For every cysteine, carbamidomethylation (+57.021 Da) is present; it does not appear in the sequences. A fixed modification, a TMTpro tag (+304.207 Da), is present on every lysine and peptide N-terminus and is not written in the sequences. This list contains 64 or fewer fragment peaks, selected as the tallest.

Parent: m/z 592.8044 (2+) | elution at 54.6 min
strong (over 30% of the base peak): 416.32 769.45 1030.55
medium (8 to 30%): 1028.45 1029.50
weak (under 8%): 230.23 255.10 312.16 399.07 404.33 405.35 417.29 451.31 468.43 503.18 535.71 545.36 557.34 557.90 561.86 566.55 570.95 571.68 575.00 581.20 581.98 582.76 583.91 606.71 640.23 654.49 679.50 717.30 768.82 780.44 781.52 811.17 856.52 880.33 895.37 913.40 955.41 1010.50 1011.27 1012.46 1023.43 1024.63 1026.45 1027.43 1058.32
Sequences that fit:
* YWDSGPR (confidence 99%)
Modifications: only the fixed ones; Chemical formula: C48[13C]7H78N12[15N]2O15; Cleavages seen: 4 of 6; Taxon: Mus musculus; Measured neutral mass: 1183.594 Da; Order taken from the database: W2-D3, P6-R7
Ions assigned:
m/z 416.32: y4
m/z 717.30: y6
m/z 468.43: b1
m/z 769.45: b3
m/z 856.52: b4
m/z 913.40: b5
m/z 255.10: y2-NH3
m/z 583.91: prec-H2O++
m/z 417.29: y4 iso1

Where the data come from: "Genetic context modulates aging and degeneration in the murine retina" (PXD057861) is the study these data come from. Derived from Mus musculus. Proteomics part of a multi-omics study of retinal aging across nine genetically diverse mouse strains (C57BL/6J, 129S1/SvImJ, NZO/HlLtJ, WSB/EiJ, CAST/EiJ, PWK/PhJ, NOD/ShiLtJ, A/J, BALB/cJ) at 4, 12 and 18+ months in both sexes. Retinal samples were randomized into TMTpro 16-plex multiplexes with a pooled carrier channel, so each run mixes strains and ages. Sample conditions: material: retina; mixed conditions: nine mouse strains at 4, 12 and 18 months, both sexes, plus pooled carrier channel. Digestion protease: trypsin. Setup: Orbitrap Eclipse, CID. Fragment tolerance: 0.5 m/z.